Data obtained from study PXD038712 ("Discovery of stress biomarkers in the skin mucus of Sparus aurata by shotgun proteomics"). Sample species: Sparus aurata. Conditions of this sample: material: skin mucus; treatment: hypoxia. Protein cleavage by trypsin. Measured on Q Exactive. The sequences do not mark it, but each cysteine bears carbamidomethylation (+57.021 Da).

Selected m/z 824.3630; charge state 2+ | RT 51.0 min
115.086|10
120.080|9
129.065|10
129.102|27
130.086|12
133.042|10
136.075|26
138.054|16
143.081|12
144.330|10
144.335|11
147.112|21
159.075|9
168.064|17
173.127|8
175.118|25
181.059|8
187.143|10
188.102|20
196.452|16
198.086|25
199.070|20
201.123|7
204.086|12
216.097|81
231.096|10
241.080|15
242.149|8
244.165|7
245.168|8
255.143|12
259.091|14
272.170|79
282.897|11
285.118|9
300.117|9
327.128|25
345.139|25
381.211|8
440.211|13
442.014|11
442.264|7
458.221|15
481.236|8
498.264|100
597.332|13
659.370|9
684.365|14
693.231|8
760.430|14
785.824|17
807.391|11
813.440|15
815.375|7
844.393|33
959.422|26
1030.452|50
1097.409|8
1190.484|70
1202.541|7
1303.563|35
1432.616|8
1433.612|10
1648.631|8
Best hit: NTELCADCSVPEPR (prob. 90%)
Chemical formula: C65H106N20O26S2 | Theoretical neutral mass: 1646.7029 Da | Precursor error: +5.2 ppm | Share of listed intensity explained: 61% | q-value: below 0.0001 | Source protein: G protein-coupled receptor kinase interacting ArfGAP 2a (GIT2, A0A671XP77) | Order not shown by the fragments: N1-T2, P11-E12
Fragment annotation:
m/z 175.118: y1
m/z 272.170: y2
m/z 498.264: y4
m/z 597.332: y5
m/z 684.365: y6
m/z 844.393: y7
m/z 959.422: y8
m/z 1030.452: y9
m/z 1190.484: y10
m/z 1303.563: y11
m/z 1432.616: y12
m/z 216.097: b2
m/z 345.139: b3
m/z 458.221: b4
m/z 255.143: y2-NH3
m/z 481.236: y4-NH3
m/z 198.086: b2-H2O
m/z 199.070: b2-NH3
m/z 327.128: b3-H2O
m/z 440.211: b4-H2O
m/z 188.102: a2
m/z 231.096: int(TE)
m/z 133.042: Imm-C(cam)
m/z 1433.612: y12 13C